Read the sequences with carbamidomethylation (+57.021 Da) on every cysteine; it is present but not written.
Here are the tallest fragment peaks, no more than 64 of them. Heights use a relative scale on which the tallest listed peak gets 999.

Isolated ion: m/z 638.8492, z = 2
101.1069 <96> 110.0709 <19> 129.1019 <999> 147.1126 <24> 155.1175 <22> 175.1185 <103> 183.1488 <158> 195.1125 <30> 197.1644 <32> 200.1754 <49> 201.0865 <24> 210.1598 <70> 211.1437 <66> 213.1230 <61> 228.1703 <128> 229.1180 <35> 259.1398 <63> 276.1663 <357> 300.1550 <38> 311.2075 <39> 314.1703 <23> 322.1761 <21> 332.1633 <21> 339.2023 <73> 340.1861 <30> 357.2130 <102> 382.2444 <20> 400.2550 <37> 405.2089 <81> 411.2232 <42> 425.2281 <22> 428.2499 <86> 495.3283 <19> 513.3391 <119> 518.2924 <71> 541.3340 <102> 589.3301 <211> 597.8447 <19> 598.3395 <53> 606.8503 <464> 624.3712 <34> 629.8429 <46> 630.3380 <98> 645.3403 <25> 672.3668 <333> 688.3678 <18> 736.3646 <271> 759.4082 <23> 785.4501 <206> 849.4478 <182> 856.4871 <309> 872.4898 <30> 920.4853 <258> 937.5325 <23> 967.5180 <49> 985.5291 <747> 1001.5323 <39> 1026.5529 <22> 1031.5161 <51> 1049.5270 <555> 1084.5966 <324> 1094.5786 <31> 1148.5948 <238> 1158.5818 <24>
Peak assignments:
175.1185 → y1 +R
276.1663 → y2 +T
405.2089 → y3 +E
518.2924 → y4 +I
589.3301 → y5 +A
736.3646 → y6 +M(ox)
849.4478 → y7 +I
425.2281 → y7(2+)
920.4853 → y8 +A
1049.5270 → y9 +E
1148.5948 → y10 +V
228.1703 → b2 +KV
357.2130 → b3 +E
428.2499 → b4 +A
541.3340 → b5 +I
688.3678 → b6 +M(ox)
759.4082 → b7 +A
872.4898 → b8 +I
1001.5323 → b9 +E
259.1398 → y2-NH3
672.3668 → y6-CH4SO
785.4501 → y7-CH4SO
856.4871 → y8-CH4SO
985.5291 → y9-CH4SO
1031.5161 → y9-H2O
1084.5966 → y10-CH4SO
210.1598 → b2-H2O
211.1437 → b2-NH3
339.2023 → b3-H2O
340.1861 → b3-NH3
411.2232 → b4-NH3
624.3712 → b6-CH4SO
937.5325 → b9-CH4SO
101.1069 → a1
200.1754 → a2
400.2550 → a4
513.3391 → a5
606.8503 → precursor-CH4SO(2+)
629.8429 → precursor-H2O(2+)
630.3380 → precursor-NH3(2+)
201.0865 → internal EA
229.1180 → internal VE
300.1550 → internal VEA
314.1703 → internal EAI
332.1633 → internal AIM(ox)
First choice: KVEAIM(ox)AIETR
Probability: 99%
Chemical formula: C54H97N15O18S
Precursor error: -1.4 ppm
Explained intensity: 79%
Cleavages seen: 10 of 10

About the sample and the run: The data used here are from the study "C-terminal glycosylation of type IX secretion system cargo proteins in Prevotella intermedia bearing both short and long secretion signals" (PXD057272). This one is from Prevotella intermedia ATCC 25611 = DSM 20706. Conditions of this sample: strain: ATCC 25611; medium: brain-heart infusion and tryptic soy broth with hemin, vitamin K and cysteine; time: 24 h growth. Proteins were subjected to digestion with trypsin. Instrument used: Orbitrap Fusion Lumos.